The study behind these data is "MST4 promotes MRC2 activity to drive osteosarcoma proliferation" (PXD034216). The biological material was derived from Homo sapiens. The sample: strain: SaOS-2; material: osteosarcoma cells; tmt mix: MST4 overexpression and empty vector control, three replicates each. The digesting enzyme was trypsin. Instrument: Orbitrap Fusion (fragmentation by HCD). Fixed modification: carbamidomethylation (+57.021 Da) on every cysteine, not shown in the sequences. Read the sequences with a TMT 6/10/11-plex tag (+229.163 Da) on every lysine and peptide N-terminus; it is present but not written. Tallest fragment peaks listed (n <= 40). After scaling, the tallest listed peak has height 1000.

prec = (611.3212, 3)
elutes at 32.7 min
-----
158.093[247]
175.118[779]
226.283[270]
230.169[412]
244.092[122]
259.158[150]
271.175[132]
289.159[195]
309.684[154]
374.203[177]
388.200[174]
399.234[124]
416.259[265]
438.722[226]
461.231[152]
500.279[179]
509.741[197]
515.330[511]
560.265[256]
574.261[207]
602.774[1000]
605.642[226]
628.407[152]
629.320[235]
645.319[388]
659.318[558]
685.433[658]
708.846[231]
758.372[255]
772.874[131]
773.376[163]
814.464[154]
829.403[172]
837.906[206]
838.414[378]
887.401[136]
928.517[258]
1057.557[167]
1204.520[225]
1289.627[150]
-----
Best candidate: MREEENEGIVQLR - 99%
Formula: C73[13C]4H131N22[15N]O26S
Share of listed intensity explained: 73%
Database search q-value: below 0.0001
Protein match: Cullin-5 (CUL5, Q93034)
Residues: 699-711
Organism: Homo sapiens
Precursor neutral mass: 1830.942 Da
Residues whose order the peaks leave open: M1-R2
Peak labels:
* 175.12 = y1+ +R
* 416.26 = y3+ +QL
* 515.33 = y4+ +V
* 628.41 = y5+ +I
* 685.43 = y6+ +G
* 814.46 = y7+ +E
* 928.52 = y8+ +N
* 1057.56 = y9+ +E
* 259.16 = b2++ +MR
* 388.20 = b4++ +EE
* 509.74 = b6++ +EN
* 574.26 = b7++ +E
* 602.77 = b8++ +G
* 659.32 = b9++ +I
* 708.85 = b10++ +V
* 772.87 = b11++ +Q
* 158.09 = y1-NH3+
* 271.18 = y2-NH3+
* 399.23 = y3-NH3+
* 500.28 = b2-NH3+
* 629.32 = b3-NH3+
* 758.37 = b4-NH3+
* 887.40 = b5-NH3+
* 605.64 = parent-NH3+++
* 244.09 = EN internal
* 230.17 = whole tag
* 773.38 = b11++ isotope